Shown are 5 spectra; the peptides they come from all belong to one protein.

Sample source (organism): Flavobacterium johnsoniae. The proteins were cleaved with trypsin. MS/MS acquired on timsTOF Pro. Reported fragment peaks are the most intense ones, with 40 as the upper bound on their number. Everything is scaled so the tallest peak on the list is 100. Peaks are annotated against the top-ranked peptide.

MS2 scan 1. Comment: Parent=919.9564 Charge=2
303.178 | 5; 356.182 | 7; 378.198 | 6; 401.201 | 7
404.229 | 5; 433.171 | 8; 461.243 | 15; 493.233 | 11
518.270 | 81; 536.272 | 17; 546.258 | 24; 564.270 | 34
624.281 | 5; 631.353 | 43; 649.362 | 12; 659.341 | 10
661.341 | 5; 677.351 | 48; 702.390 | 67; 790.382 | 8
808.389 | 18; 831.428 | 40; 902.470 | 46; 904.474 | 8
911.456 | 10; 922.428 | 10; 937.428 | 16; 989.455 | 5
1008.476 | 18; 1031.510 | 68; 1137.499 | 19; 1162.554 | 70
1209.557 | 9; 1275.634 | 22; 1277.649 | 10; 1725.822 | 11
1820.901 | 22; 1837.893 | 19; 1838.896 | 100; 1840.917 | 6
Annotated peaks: 303.178 (y3 +GAR); 404.229 (y4 +T); 461.243 (y5 +G); 518.270 (y6 +G); 631.353 (y7 +L); 702.390 (y8 +A); 831.428 (y9 +E); 902.470 (y10 +A); 1031.510 (y11 +E); 1162.554 (y12 +M); 1275.634 (y13 +L); 1725.822 (y17); 401.201 (b4); 564.270 (b5 +Y); 677.351 (b6 +L); 808.389 (b7 +M); 937.428 (b8 +E); 1008.476 (b9 +A); 1137.499 (b10 +E); 546.258 (b5-H2O); 659.341 (b6-H2O); 790.382 (b7-H2O); 536.272 (a5); 911.456 (precursor-NH3²⁺); 1838.896 (precursor); 493.233 (internal DTYL)
Likeliest peptide: LADTYLMEAEALGGTGAR 0.99

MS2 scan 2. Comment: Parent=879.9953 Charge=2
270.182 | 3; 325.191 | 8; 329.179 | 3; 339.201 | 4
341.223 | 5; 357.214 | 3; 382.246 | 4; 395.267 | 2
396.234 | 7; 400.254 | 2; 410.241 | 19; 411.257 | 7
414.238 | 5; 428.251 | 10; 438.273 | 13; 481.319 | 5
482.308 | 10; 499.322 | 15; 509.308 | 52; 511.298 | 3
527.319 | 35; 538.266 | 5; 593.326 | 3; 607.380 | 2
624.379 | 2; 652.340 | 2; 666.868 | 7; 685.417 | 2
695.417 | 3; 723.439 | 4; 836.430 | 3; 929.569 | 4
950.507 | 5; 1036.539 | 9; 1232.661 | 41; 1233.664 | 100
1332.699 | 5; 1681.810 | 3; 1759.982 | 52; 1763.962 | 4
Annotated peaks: 538.266 (y4); 836.430 (y7 +NAI); 1036.539 (y9 +SL); 1232.661 (y11 +PV); 270.182 (b3 +VGL); 341.223 (b4 +A); 428.251 (b5 +S); 527.319 (b6 +V); 624.379 (b7 +P); 723.439 (b8 +V); 410.241 (b5-H2O); 509.308 (b6-H2O); 400.254 (a5); 499.322 (a6); 414.238 (internal VSLN)
Likeliest peptide: VGLASVPVSLNAIYAER 0.99

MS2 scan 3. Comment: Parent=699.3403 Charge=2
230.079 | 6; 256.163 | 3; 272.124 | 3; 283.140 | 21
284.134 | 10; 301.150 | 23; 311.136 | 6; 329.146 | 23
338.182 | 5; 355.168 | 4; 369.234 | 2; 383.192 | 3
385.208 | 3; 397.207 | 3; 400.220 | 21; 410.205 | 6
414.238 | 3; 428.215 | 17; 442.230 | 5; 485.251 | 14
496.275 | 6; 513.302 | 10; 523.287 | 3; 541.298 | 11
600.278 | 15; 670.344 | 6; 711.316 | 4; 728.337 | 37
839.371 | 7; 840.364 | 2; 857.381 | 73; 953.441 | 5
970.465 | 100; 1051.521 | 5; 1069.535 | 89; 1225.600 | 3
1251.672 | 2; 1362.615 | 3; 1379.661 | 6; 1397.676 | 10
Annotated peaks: 338.182 (y2 +YR); 485.251 (y3 +F); 600.278 (y4 +D); 728.337 (y5 +Q); 857.381 (y6 +E); 970.465 (y7 +L); 1069.535 (y8 +V); 230.079 (b3 +GDG); 329.146 (b4 +V); 428.215 (b5 +V); 541.298 (b6 +L); 670.344 (b7 +E); 711.316 (y5-NH3); 839.371 (y6-H2O); 953.441 (y7-NH3); 1051.521 (y8-H2O); 311.136 (b4-H2O); 410.205 (b5-H2O); 523.287 (b6-H2O); 301.150 (a4); 400.220 (a5); 513.302 (a6); 1397.676 (precursor); 272.124 (internal DGV)
Likeliest peptide: GDGVVLEQDFYR 0.99

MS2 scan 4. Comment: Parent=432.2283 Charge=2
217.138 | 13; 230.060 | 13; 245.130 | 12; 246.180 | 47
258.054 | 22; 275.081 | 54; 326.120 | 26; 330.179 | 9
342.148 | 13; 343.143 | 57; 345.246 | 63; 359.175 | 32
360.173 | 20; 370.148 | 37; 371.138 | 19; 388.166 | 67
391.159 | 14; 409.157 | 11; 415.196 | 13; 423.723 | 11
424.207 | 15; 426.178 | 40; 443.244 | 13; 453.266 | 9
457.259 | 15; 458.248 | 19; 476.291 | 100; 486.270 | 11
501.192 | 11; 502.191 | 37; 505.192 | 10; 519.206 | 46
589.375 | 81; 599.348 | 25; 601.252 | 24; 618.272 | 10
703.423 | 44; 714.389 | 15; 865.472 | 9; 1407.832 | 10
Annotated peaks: 246.180 (y2 +VK); 345.246 (y3 +V); 476.291 (y4 +M); 589.375 (y5 +I); 703.423 (y6 +N); 275.081 (b2 +C(cam)N); 388.166 (b3 +I); 519.206 (b4 +M); 618.272 (b5 +V); 258.054 (b2-NH3); 371.138 (b3-NH3); 501.192 (b4-H2O); 601.252 (b5-NH3); 360.173 (a3); 217.138 (internal IM-CO); 245.130 (internal IM); 359.175 (internal NIM)
Likeliest peptide: C(cam)NIMVVK 0.99

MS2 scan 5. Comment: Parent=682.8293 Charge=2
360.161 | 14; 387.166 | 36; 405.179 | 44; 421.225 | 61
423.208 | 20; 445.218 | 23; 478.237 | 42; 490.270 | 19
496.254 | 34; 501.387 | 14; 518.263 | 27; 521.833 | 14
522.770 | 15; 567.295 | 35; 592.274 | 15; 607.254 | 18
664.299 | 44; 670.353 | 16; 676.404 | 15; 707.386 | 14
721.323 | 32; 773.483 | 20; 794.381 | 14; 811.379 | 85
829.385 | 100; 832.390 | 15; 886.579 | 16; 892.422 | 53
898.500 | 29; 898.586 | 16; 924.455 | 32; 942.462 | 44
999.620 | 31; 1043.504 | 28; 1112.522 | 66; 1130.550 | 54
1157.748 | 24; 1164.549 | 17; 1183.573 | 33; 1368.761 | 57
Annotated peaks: 496.254 (y4); 567.295 (y5 +A); 829.385 (y7 +FD); 942.462 (y8 +I); 1043.504 (y9 +T); 1130.550 (y10 +S); 421.225 (y3-H2O); 478.237 (y4-H2O); 664.299 (y6-H2O); 811.379 (y7-H2O); 924.455 (y8-H2O); 1112.522 (y10-H2O); 1183.573 (y11-H2O); 405.179 (b4-H2O); 518.263 (b5-H2O)
Likeliest peptide: YASTIFDAGTYR 0.99

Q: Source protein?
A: Starch-binding associating with outer membrane (SAMN05444388_101373, A0A1M5GES7).

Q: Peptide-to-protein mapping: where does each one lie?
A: GDGVVLEQDFYR (32-43), CNIMVVK (122-128), YASTIFDAGTYR (348-359), LADTYLMEAEALGGTGAR (411-428), VGLASVPVSLNAIYAER (440-456).

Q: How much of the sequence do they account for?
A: They cover 13% of the protein, 66 of its 511 residues.